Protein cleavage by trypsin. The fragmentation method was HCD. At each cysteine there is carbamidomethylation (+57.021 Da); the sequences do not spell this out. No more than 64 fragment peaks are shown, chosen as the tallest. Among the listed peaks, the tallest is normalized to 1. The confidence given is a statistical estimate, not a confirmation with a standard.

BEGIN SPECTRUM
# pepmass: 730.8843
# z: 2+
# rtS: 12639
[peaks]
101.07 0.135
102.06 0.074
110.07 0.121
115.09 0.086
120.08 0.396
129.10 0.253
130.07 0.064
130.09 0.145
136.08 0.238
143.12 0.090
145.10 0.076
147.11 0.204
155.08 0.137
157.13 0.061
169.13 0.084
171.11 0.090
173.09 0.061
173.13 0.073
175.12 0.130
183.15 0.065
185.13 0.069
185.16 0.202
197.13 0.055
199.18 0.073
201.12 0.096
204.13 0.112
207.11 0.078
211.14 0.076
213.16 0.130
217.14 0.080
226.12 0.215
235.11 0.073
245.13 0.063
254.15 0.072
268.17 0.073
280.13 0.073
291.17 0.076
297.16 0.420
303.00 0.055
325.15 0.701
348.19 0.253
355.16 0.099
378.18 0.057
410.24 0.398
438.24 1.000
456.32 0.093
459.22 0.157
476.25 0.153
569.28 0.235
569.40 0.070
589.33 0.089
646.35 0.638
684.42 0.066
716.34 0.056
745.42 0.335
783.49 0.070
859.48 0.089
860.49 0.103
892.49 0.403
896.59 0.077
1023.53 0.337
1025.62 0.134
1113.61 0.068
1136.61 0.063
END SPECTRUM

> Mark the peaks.
101.07: Q immonium
120.08: F immonium
129.10: y1-H2O
130.09: y1-NH3
143.12: int. GL-CO
147.11: y1
171.11: int. GL
185.16: int. VI-CO
204.13: y2
213.16: int. VI
217.14: int. IM-CO
245.13: int. IM
291.17: y3
297.16: a3
325.15: b3
348.19: y4
410.24: a4
438.24: b4
459.22: y5-NH3
476.25: y5
569.28: b5
589.33: y6
646.35: y7
716.34: b6
745.42: y8
892.49: y9
1023.53: y10
1136.61: y11

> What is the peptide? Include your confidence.
[Gln->pyro-Glu]-QNVIMFVGLQGSGK
Probability correct: 99%

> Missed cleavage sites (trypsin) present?
Zero missed sites.

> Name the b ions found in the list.
b3, b4, b5 and b6.

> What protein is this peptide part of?
Signal recognition particle subunit SRP54 (SRP54, P61011), residues 101 to 114.